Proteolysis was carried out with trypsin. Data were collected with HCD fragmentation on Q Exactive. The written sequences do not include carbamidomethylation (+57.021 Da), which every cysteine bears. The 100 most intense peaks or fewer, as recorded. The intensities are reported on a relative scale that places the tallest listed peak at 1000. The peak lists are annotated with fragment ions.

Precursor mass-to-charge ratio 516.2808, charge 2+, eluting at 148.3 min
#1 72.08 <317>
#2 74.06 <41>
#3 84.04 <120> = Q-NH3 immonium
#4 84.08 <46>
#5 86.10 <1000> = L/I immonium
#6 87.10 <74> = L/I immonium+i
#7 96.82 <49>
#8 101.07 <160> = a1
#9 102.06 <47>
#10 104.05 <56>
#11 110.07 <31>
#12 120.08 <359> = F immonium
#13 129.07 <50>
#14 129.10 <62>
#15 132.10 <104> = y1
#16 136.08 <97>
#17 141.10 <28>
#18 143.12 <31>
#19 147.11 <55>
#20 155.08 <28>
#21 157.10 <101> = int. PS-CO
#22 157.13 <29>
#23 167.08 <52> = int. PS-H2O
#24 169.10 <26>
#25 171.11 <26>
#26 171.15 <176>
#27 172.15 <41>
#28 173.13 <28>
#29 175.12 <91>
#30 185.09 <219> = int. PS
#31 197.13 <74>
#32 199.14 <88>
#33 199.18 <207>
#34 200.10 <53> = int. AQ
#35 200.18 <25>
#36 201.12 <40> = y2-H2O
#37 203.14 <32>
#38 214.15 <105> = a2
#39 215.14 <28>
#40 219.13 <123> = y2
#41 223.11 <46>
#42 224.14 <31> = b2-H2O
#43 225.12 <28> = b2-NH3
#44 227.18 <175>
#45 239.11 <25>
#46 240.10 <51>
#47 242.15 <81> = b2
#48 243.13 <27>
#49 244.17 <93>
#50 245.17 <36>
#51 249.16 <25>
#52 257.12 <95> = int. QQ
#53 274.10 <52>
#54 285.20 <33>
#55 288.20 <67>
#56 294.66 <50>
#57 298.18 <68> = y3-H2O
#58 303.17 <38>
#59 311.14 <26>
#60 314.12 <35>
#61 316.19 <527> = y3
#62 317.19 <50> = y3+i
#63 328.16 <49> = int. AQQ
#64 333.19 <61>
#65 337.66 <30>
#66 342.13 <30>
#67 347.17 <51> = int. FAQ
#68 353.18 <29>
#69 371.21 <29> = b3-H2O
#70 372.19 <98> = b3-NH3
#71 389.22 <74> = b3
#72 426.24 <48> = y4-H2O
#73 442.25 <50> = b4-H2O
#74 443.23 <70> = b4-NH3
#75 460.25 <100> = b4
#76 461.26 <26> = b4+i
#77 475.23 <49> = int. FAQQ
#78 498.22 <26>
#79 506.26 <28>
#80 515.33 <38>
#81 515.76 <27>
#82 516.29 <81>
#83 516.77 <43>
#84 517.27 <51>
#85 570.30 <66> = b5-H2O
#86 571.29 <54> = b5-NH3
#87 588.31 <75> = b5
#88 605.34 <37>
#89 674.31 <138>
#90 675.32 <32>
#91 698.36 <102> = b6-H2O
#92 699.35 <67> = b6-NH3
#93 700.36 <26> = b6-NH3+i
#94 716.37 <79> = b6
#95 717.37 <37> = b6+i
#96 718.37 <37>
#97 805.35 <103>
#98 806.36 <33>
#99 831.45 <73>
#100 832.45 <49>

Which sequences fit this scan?
QLFAQQPSL, 0.99

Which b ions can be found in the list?
b2, b3, b4, b5 and b6.

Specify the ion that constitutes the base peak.
Peak m/z 86.10 -> L/I immonium: the immonium ion of leucine or isoleucine.

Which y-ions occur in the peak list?
y1, y2 and y3.

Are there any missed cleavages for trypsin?
Count: 0.